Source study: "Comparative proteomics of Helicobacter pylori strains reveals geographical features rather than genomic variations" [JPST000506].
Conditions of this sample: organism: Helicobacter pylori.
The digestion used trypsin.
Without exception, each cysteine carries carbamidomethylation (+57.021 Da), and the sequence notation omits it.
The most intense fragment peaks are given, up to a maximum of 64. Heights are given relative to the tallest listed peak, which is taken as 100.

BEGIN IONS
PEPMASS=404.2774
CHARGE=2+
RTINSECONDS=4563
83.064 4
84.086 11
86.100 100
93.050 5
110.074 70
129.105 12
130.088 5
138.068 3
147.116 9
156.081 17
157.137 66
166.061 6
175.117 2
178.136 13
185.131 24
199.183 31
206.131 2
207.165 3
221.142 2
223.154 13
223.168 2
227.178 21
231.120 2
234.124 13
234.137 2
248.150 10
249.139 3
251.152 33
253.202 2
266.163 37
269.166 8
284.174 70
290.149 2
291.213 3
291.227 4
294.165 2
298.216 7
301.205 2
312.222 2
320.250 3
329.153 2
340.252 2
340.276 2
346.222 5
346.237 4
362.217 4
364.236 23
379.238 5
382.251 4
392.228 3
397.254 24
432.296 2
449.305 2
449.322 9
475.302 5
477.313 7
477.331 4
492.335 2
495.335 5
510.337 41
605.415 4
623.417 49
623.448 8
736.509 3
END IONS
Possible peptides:
1) ALILLHK	0.75
2) ALLIIHK	0.20
Measured neutral mass: 806.540 Da
Matched peaks for the first candidate:
  86.100 immonium L/I
  110.074 immonium H
  129.105 y1-18
  130.088 y1-17
  147.116 y1
  157.137 a2
  185.131 b2
  199.183 internal LI-28
  223.154 internal LH-28
  227.178 internal LI
  251.152 internal LH
  266.163 y2-18
  284.174 y2
  298.216 b3
  312.222 y5^2+
  364.236 internal LLH
  397.254 y3
  492.335 y4-18
  510.337 y4
  623.417 y5
  736.509 y6